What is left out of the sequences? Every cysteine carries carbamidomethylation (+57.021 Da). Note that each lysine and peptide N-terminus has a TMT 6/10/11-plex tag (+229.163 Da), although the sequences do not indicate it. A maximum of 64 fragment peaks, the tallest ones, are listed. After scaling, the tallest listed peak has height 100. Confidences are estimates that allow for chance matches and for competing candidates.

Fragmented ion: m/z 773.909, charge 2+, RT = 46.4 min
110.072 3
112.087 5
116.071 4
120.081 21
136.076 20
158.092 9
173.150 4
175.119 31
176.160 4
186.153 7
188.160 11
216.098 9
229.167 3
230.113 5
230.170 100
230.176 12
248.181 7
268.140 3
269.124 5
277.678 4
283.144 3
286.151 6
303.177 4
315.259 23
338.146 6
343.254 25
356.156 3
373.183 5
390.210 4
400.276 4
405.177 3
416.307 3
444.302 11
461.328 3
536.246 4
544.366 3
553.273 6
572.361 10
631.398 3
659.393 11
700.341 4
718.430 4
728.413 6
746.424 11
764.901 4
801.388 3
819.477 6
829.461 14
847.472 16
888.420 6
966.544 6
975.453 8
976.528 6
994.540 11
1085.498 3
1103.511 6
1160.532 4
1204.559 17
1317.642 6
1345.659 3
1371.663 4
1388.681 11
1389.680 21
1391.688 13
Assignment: LTQSSTFYSQR
Confidence: 0.99
Lower-ranked matches: none
Molecular formula: C65[13C]4H108N17[15N]O22 | Theoretical neutral mass: 1545.7990 Da | Backbone bonds with an ion: 10 of 10 | Precursor neutral mass: 1545.803 Da
Peak annotations:
175.119	y1 +R
303.177	y2 +Q
390.210	y3 +S
553.273	y4 +Y
700.341	y5 +F
801.388	y6 +T
888.420	y7 +S
975.453	y8 +S
1103.511	y9 +Q
1204.559	y10 +T
343.254	b1 +L
444.302	b2 +T
572.361	b3 +Q
659.393	b4 +S
746.424	b5 +S
847.472	b6 +T
994.540	b7 +F
158.092	y1-17
286.151	y2-17
373.183	y3-17
536.246	y4-17
1085.498	y9-18
728.413	b5-18
829.461	b6-18
976.528	b7-18
315.259	a1
416.307	a2
544.366	a3
631.398	a4
718.430	a5
819.477	a6
966.544	a7
764.901	prec-18^2
216.098	internal QS
230.113	internal TQ
112.087	imm(R-17)
120.081	imm(F)
136.076	imm(Y)
230.170	intact tag

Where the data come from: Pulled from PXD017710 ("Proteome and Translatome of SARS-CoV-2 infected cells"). Organism of origin: Homo sapiens. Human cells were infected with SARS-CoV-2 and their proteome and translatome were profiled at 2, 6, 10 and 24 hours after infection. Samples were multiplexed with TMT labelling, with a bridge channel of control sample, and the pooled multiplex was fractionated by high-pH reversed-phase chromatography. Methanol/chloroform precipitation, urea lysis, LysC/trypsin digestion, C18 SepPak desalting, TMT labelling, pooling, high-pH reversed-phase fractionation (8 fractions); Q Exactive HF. Sample details: run type: fraction series; material: cells; fraction: 5. Enzyme used for proteolysis: trypsin. The peptide ions were fragmented by HCD; the mass spectrometer was Q Exactive HF.